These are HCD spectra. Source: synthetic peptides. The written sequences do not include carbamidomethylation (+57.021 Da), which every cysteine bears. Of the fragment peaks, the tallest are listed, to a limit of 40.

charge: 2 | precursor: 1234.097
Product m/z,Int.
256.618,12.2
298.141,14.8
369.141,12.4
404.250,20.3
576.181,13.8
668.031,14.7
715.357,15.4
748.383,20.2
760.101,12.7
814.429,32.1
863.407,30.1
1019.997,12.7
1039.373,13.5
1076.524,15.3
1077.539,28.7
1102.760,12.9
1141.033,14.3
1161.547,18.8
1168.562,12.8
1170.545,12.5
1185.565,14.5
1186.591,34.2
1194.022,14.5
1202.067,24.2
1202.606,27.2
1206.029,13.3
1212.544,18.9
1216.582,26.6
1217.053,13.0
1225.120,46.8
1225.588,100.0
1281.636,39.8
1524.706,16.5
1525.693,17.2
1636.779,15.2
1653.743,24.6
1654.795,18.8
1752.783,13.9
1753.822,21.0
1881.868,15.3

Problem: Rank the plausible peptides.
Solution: VSELSAQVENEGFTLDNTEKEK, 0.99

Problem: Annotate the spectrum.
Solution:
y3: 404.250
y6: 748.383
y7: 863.407
y9: 1077.539
y11: 1281.636
y13: 1524.706
y14: 1653.743
y18^2: 1019.997
y19^2: 1076.524
y20^2: 1141.033
b7: 715.357
b8: 814.429
b3-H2O: 298.141
b11-H2O: 1168.562
precursor-NH3^2: 1225.588